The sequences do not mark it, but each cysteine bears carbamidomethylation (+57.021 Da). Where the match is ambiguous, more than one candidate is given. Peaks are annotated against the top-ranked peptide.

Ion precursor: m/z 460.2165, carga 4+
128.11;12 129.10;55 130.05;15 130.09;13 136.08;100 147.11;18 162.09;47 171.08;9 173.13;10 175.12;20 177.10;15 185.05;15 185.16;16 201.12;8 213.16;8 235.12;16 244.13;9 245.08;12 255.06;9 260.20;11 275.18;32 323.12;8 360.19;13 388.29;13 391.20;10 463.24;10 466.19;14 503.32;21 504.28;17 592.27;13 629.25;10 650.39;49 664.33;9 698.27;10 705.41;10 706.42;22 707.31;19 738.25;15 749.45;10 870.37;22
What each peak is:
y1 +K 147.11
y2 +L 260.20
y3 +K 388.29
y4 +D 503.32
y5 +F 650.39
y6 +V 749.45
b6 738.25
y1-H2O 129.10
y1-NH3 130.09
b2-H2O 255.06
a1 130.05
a2 245.08
int(FDK) 391.20
int(PHAC) 466.19
int(FDKL) 504.28
int(PHACY) 629.25
immonium Y 136.08
ID: [Acetyl]-DDPHACYSTVFDKLK
Match confidence: likely, 80%
Neutral mass: 1836.837 Da

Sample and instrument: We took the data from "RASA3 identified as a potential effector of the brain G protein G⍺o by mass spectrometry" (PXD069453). Sample from Mus musculus. Sample conditions: material: whole brain lysate immunoprecipitate; treatment: control IgG IP; extract: gel plug in-gel tryptic digest. The protein sample was treated with trypsin for digestion. Fragmentation: HCD; instrument: Q Exactive Plus.